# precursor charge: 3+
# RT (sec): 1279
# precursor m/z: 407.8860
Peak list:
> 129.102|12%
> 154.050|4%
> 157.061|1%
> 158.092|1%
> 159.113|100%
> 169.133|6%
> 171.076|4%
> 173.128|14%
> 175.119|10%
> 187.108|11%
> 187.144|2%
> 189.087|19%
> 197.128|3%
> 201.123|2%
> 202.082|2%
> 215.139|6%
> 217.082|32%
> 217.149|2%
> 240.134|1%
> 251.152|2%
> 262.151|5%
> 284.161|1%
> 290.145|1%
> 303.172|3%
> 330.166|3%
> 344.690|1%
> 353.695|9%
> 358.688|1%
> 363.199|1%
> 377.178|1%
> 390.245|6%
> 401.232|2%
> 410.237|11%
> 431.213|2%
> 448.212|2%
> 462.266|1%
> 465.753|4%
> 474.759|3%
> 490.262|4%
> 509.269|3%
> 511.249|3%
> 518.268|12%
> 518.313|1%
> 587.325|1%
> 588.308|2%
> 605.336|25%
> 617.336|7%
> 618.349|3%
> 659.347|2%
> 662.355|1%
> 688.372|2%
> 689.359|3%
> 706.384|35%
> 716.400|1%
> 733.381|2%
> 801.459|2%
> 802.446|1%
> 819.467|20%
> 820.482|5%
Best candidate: SVSELTSQKSR (firm, 99%)
Modifications: none | Elemental formula: C49H88N16O20 | Precursor mass error: +0.1 ppm | Precursor neutral mass: 1220.636 Da | Stretches of unproven order: S1-V2, S7-Q8
Explained peaks: 175.119 y1 | 262.151 y2 | 390.245 y3 | 605.336 y5 | 303.172 y5++ | 706.384 y6 | 353.695 y6++ | 819.467 y7 | 410.237 y7++ | 474.759 y8++ | 187.108 b2 | 158.092 y1-NH3 | 587.325 y5-H2O | 588.308 y5-NH3 | 688.372 y6-H2O | 689.359 y6-NH3 | 344.690 y6-H2O++ | 801.459 y7-H2O | 802.446 y7-NH3 | 401.232 y7-H2O++ | 465.753 y8-H2O++ | 509.269 y9-H2O++ | 159.113 a2 | 171.076 internal-TS-H2O | 187.144 internal-LT-CO | 189.087 internal-TS | 197.128 internal-LT-H2O | 215.139 internal-LT | 217.082 internal-SE | 330.166 internal-SEL | 431.213 internal-SELT

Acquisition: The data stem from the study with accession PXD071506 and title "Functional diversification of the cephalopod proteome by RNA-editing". Organisms in this study: Homo sapiens and Doryteuthis pealeii. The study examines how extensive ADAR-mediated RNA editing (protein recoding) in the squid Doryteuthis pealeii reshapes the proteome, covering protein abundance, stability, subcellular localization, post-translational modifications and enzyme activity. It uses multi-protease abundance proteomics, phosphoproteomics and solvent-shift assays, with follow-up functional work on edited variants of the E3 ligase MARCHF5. Protein digestion was performed with trypsin. Spectra from Orbitrap Exploris 480, fragmentation method HCD.